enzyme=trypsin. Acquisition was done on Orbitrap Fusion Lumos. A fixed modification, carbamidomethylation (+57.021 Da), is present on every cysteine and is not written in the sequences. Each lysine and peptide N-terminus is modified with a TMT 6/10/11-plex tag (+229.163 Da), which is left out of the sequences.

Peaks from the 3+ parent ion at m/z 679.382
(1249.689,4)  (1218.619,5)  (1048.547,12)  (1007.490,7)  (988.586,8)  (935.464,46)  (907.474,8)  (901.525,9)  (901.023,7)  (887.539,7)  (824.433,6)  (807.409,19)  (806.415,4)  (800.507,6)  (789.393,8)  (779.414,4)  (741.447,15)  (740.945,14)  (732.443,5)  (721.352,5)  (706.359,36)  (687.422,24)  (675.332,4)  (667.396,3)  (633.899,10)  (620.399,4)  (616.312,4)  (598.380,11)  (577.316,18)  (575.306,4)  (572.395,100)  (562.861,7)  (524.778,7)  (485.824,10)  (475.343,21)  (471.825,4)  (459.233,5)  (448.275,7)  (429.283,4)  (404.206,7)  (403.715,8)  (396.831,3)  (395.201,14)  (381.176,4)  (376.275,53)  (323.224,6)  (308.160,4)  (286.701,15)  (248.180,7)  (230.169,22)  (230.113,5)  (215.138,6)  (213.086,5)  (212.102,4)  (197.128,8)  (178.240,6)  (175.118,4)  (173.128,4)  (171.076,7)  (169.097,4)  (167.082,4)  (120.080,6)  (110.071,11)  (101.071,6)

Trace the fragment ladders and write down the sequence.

The 3+ precursor ion, m/z 679.382, has neutral mass 2035.124 Da.

In the y series, reading runs from the C-terminus and begins at water plus a proton (19.018):
y1 376.275: +357.257 = K(+229.16)
y2 475.343: +99.068 = V
y3 572.395: +97.052 = P
y4 687.422: +115.027 = D
y5 800.507: +113.085 = L/I
y6 887.539: +87.032 = S
y7 988.586: +101.047 = T
MH+ minus the last y ion: 1047.55 = an unresolved gap

We read the b series from the N-terminus, starting from a proton (1.007):
b2 448.275: +447.268 = possibly A + F, after taking off the terminal +229.16 (order not shown)
b3 577.316: +129.041 = E
b4 706.359: +129.043 = E
b5 807.409: +101.050 = T
b6 935.464: +128.055 = Q
b7 1048.547: +113.083 = L/I

The steps fix <447.268>EETQLTSLDPVK, where a mass stands for residues that they leave open. L is written for L/I.

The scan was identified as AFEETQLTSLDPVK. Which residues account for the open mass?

(+229.16)-AF weighs 447.268, for the gap of 447.268.
Whole peptide: calculated 2035.124 Da, measured 2035.124.

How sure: firm
Peak labels: 376.275 is y1+ +K | 475.343 is y2+ +V | 572.395 is y3+ +P | 286.701 is y3++ | 687.422 is y4+ +D | 800.507 is y5+ +L | 887.539 is y6+ +S | 988.586 is y7+ +T | 448.275 is b2+ +AF | 577.316 is b3+ +E | 706.359 is b4+ +E | 807.409 is b5+ +T | 935.464 is b6+ +Q | 1048.547 is b7+ +L | 789.393 is b5-H2O+ | 1218.619 is b9-H2O+ | 779.414 is a5+ | 907.474 is a6+ | 197.128 is internal-PV | 212.102 is internal-TQ-H2O | 213.086 is internal-DP | 215.138 is internal-LT | 230.113 is internal-TQ | 101.071 is Imm-Q | 120.080 is Imm-F | 230.169 is cleaved tag